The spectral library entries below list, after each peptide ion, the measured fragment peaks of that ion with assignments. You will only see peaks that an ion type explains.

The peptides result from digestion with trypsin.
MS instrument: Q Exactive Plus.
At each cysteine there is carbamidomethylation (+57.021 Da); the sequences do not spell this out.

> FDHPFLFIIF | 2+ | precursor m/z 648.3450
* 110.071 -> 7 [imm H]
* 120.081 -> 86 [imm F]
* 166.086 -> 45 [y1]
* 279.169 -> 36 [y2]
* 358.212 -> 23 [internal PFL]
* 400.159 -> 42 [b3]
* 505.276 -> 13 [internal PFLF]
* 644.277 -> 21 [b5]
* 757.364 -> 46 [b6]
* 876.433 -> 12 [a7]
* 904.432 -> 100 [b7]
* 989.516 -> 10 [a8]
* 1017.508 -> 43 [b8]
Reliability: secure

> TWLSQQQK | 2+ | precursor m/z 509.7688
* 74.061 -> 32 [a1]
* 84.045 -> 38 [imm Q-NH3]
* 84.081 -> 49 [imm K-NH3]
* 86.097 -> 100 [imm L/I]
* 101.071 -> 20 [imm Q]
* 129.102 -> 67 [y1-H2O]
* 130.086 -> 37 [y1-NH3]
* 147.113 -> 55 [y1]
* 159.091 -> 12 [imm W]
* 258.144 -> 12 [y2-NH3]
* 260.139 -> 100 [a2]
* 275.171 -> 8 [y2]
* 288.133 -> 64 [b2]
* 386.202 -> 14 [y3-NH3]
* 514.262 -> 8 [y4-NH3]
* 599.281 -> 17 [b5-NH3]
* 618.321 -> 51 [y5]
* 714.379 -> 8 [y6-NH3]
* 731.403 -> 86 [y6]
Reliability: secure

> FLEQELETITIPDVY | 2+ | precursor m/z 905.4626
* 136.075 -> 20 [imm Y]
* 182.080 -> 4 [y1]
* 233.165 -> 8 [a2]
* 261.160 -> 5 [b2]
* 281.150 -> 27 [y2]
* 312.154 -> 81 [internal PDV]
* 326.171 -> 6 [internal IPD]
* 371.192 -> 7 [internal LEQ]
* 475.219 -> 6 [y4-H2O]
* 493.228 -> 100 [y4]
* 500.232 -> 7 [internal LEQE]
* 518.262 -> 6 [b4]
* 606.314 -> 7 [y5]
* 647.302 -> 9 [b5]
* 760.380 -> 8 [b6]
* 889.423 -> 17 [b7]
* 972.465 -> 17 [b8-H2O]
* 990.474 -> 16 [b8]
* 1186.599 -> 17 [b10-H2O]
Reliability: secure

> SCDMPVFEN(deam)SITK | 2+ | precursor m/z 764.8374
* 120.081 -> 10 [imm F]
* 129.102 -> 11 [y1-H2O]
* 133.043 -> 3 [imm C(cam)]
* 147.113 -> 5 [y1]
* 169.134 -> 9 [internal PV-CO]
* 197.128 -> 10 [internal PV]
* 215.138 -> 4 [internal IT]
* 220.073 -> 5 [a2]
* 248.070 -> 26 [b2]
* 248.160 -> 4 [y2]
* 276.064 -> 3 [internal CD]
* 363.097 -> 100 [b3]
* 448.275 -> 9 [y4]
* 563.304 -> 4 [y5]
* 588.262 -> 9 [internal PVFEN(deam)]
* 675.299 -> 3 [internal PVFEN(deam)S]
* 839.414 -> 19 [y7]
* 938.482 -> 5 [y8]
* 1017.515 -> 5 [y9-H2O]
* 1035.533 -> 65 [y9]
* 1166.577 -> 5 [y10]
* 1281.599 -> 14 [y11]
Reliability: secure